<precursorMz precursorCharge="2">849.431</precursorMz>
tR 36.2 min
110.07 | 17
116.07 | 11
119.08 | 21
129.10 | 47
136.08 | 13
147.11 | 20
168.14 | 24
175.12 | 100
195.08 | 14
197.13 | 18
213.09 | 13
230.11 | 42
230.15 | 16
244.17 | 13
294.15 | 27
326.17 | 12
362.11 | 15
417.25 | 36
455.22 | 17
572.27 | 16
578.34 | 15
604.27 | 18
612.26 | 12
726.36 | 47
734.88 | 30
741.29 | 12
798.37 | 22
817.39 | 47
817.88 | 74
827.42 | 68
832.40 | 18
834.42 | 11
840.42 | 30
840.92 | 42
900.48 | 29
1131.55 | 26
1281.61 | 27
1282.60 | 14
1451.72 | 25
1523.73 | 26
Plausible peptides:
#1 TQPGREEGSPLELER (prob. 80%)
#2 something else (prob. 20%)
Fragment annotation: 175.12: y1, 726.36: y13-NH3++, 230.11: b2, 840.92: precursor-NH3++, 417.25: y3, 734.88: y13++, 840.42: precursor-H2O++, 900.48: y8, 1281.61: b12, 1523.73: b14, 1451.72: y13-NH3, 798.37: b7, 213.09: b2-NH3

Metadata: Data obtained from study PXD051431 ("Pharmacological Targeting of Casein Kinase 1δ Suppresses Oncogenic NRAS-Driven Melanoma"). Organism: Homo sapiens. Recorded for this sample: strain: SK-MEL-103; material: cells; treatment: bait: FLAG-S-NRAS Q61R; extract: tandem affinity purification (anti-FLAG then S-protein). The proteins were cleaved with trypsin. The fragmentation method was HCD, and the measurements were made on Q Exactive.